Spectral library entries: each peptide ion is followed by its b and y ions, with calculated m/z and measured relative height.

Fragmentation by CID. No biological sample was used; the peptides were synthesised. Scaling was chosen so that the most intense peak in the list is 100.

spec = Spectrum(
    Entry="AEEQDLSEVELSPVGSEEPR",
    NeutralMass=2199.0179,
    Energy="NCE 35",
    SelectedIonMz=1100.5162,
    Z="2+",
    data=[(401.214, 2, "y3"), (458.188, 1, "b4"), (530.257, 2, "y4"), (573.215, 2, "b5"), (617.289, 5, "y5"), (674.310, 19, "y6"), (686.299, 6, "b6"), (757.870, 1, "y14 2+"), (773.379, 5, "y7"), (870.432, 100, "y8"), (871.926, 45, "y16 2+"), (902.374, 6, "b8"), (957.464, 84, "y9"), (1000.476, 4, "y18 2+"), (1001.442, 18, "b9"), (1064.998, 2, "y19 2+"), (1070.548, 28, "y10"), (1130.485, 9, "b10"), (1199.590, 44, "y11"), (1243.569, 24, "b11"), (1298.659, 15, "y12"), (1330.601, 21, "b12"), (1427.701, 7, "y13"), (1514.733, 10, "y14"), (1526.722, 6, "b14"), (1583.744, 1, "b15"), (1627.817, 2, "y15"), (1742.844, 2, "y16"), (1799.818, 1, "b17"), (1928.861, 3, "b18")]
)

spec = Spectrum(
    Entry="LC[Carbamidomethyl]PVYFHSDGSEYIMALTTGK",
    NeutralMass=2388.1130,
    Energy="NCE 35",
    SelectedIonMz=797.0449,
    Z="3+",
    data=[(274.122, 2, "b2"), (406.230, 3, "y4"), (519.314, 3, "y5"), (560.250, 1, "b9 2+"), (590.351, 5, "y6"), (632.277, 2, "b11 2+"), (696.798, 2, "b12 2+"), (721.391, 10, "y7"), (778.330, 9, "b13 2+"), (780.375, 4, "b6"), (834.475, 8, "y8"), (878.914, 2, "y16 2+"), (900.392, 4, "b15 2+"), (935.911, 4, "b16 2+"), (960.446, 6, "y17 2+"), (992.453, 3, "b17 2+"), (997.539, 3, "y9"), (1009.980, 2, "y18 2+"), (1042.976, 3, "b18 2+"), (1058.506, 100, "y19 2+")]
)

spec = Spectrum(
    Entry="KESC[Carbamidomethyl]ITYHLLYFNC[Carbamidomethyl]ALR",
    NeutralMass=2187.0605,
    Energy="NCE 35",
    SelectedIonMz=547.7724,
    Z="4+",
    data=[(175.119, 8, "y1"), (260.139, 5, "y4 2+"), (288.203, 23, "y2"), (309.649, 1, "b5 2+"), (317.160, 7, "y5 2+"), (359.240, 30, "y3"), (360.173, 8, "b6 2+"), (390.695, 9, "y6 2+"), (470.236, 3, "b11 3+"), (472.226, 5, "y7 2+"), (490.583, 1, "y11 3+"), (505.208, 4, "b4"), (510.234, 3, "b8 2+"), (519.271, 31, "y4"), (524.266, 1, "y12 3+"), (528.768, 4, "y8 2+"), (557.273, 16, "b13 3+"), (566.776, 2, "b9 2+"), (610.617, 46, "b14 3+"), (618.292, 2, "b5"), (623.318, 42, "b10 2+"), (633.314, 16, "y5"), (634.296, 11, "b15 3+"), (644.315, 26, "y15 3+"), (671.990, 5, "b16 3+"), (687.329, 3, "y16 3+"), (704.850, 100, "b11 2+"), (735.372, 1, "y11 2+"), (778.384, 38, "b12 2+"), (780.382, 3, "y6"), (785.895, 2, "y12 2+"), (835.406, 17, "b13 2+"), (915.421, 2, "b14 2+"), (943.445, 11, "y7"), (950.940, 2, "b15 2+")]
)

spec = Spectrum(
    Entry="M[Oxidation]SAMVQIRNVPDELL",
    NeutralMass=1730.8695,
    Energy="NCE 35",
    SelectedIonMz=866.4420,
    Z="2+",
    data=[(437.152, 2, "b4"), (536.221, 1, "b5"), (573.792, 2, "b10 2+"), (586.308, 55, "y5"), (622.318, 1, "b11 2+"), (664.279, 2, "b6"), (679.831, 2, "b12 2+"), (685.377, 3, "y6"), (713.890, 1, "y12 2+"), (744.353, 22, "b13 2+"), (777.363, 5, "b7"), (792.924, 3, "y14 2+"), (799.420, 2, "y7"), (800.895, 40, "b14 2+"), (933.464, 4, "b8"), (955.521, 12, "y8"), (1047.507, 3, "b9"), (1068.605, 5, "y9"), (1146.576, 100, "b10"), (1196.663, 5, "y10"), (1295.732, 2, "y11"), (1358.656, 2, "b12")]
)

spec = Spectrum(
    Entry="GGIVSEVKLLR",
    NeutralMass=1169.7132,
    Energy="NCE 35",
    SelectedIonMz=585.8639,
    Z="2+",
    data=[(175.119, 2, "y1"), (228.134, 16, "b3"), (288.203, 8, "y2"), (314.729, 4, "y5 2+"), (327.203, 7, "b4"), (379.250, 2, "y6 2+"), (385.724, 3, "b8 2+"), (401.287, 21, "y3"), (414.235, 5, "b5"), (422.766, 30, "y7 2+"), (442.266, 4, "b9 2+"), (472.300, 48, "y8 2+"), (498.808, 9, "b10 2+"), (528.842, 9, "y9 2+"), (529.382, 38, "y4"), (543.277, 14, "b6"), (557.353, 11, "y10 2+"), (628.450, 33, "y5"), (642.346, 7, "b7"), (757.493, 30, "y6"), (770.441, 2, "b8"), (844.525, 100, "y7"), (883.525, 8, "b9"), (943.594, 23, "y8"), (996.609, 9, "b10")]
)

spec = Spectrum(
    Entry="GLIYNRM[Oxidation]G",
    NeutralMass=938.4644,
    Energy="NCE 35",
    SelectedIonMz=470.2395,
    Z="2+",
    data=[(171.113, 7, "b2"), (223.075, 4, "y2"), (284.197, 29, "b3"), (328.645, 2, "y5 2+"), (379.176, 6, "y3"), (385.187, 89, "y6 2+"), (432.723, 13, "b7 2+"), (441.729, 1, "y7 2+"), (447.260, 16, "b4"), (493.219, 34, "y4"), (561.303, 3, "b5"), (656.282, 100, "y5"), (717.404, 5, "b6"), (769.366, 25, "y6")]
)

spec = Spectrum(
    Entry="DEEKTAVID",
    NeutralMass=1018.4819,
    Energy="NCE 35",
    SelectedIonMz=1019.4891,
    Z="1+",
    data=[(374.119, 3, "b3"), (502.214, 6, "b4"), (603.262, 8, "b5"), (646.377, 3, "y6"), (674.299, 16, "b6"), (773.368, 82, "b7"), (775.420, 13, "y7"), (886.452, 100, "b8"), (904.462, 12, "y8")]
)